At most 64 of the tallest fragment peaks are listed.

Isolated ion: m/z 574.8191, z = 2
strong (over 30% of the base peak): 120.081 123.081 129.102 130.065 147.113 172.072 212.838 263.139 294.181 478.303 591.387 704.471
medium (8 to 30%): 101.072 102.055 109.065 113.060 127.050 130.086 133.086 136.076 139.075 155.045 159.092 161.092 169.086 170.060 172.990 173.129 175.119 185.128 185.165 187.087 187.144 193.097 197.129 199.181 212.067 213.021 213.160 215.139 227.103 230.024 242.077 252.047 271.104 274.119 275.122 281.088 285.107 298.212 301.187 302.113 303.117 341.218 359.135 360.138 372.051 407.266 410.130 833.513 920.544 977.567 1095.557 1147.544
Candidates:
#1 GNGSEILALFK, probability 99%
Formula: C52H85N13O16
Calculated monoisotopic mass: 1147.6237 Da
Explained intensity: 39%
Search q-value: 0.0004
Neutral mass: 1147.624 Da
Residues whose order the peaks leave open: G1-N2
Explained peaks: 147.113 -> y1, 294.181 -> y2, 407.266 -> y3, 478.303 -> y4, 591.387 -> y5, 704.471 -> y6, 833.513 -> y7, 920.544 -> y8, 977.567 -> y9, 172.072 -> b2, 129.102 -> y1-H2O, 130.086 -> y1-NH3, 155.045 -> b2-NH3, 212.067 -> b3-NH3, 298.212 -> internal ILA, 102.055 -> imm(E), 120.081 -> imm(F)

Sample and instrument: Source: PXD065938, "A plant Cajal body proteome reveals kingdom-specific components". Species: Nicotiana benthamiana. Conditions of this sample: material: leaf; extract: streptavidin-enriched biotinylated proteins; treatment: biotin labelling; method: Q Exactive HF, top7; pooled peak list. For digestion, trypsin was used. The software merged each recognised isotope cluster into one peak at charge 1.